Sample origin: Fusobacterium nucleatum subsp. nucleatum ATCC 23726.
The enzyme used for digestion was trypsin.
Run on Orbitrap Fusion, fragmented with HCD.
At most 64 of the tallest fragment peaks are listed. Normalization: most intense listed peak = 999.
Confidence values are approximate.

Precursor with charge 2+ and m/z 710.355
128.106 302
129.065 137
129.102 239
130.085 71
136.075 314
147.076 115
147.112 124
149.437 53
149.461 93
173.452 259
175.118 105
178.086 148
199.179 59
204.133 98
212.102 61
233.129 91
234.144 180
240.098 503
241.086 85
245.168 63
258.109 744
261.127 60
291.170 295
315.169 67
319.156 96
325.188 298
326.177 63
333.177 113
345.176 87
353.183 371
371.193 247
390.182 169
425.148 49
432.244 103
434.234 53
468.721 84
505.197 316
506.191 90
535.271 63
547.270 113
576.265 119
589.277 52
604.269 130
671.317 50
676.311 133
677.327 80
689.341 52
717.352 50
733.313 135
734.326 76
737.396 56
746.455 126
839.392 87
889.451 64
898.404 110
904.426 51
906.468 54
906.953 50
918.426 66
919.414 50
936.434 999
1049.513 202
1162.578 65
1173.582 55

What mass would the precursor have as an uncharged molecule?
Neutral mass: 1418.695 Da; formula: (m/z − 1.00728) × 2.

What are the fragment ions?
147.11 is y1; 204.13 is y2; 333.18 is y3; 432.24 is y4; 547.27 is y5; 676.31 is y6; 839.39 is y7; 936.43 is y8; 468.72 is y8 2+; 1049.51 is y9; 1162.58 is y10; 258.11 is b2; 371.19 is b3; 129.10 is y1-H2O; 130.09 is y1-NH3; 315.17 is y3-H2O; 918.43 is y8-H2O; 919.41 is y8-NH3; 240.10 is b2-H2O; 241.09 is b2-NH3; 353.18 is b3-H2O; 136.08 is Imm-Y

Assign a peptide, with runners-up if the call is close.
EQILPYEDVEGK (0.99)

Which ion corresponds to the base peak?
m/z 936.434: y8, the last 8 residues (PYEDVEGK), charge 1+.

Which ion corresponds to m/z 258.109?
Assignment for m/z 258.109: b2, i.e. the first 2 residues (EQ), charge 1+.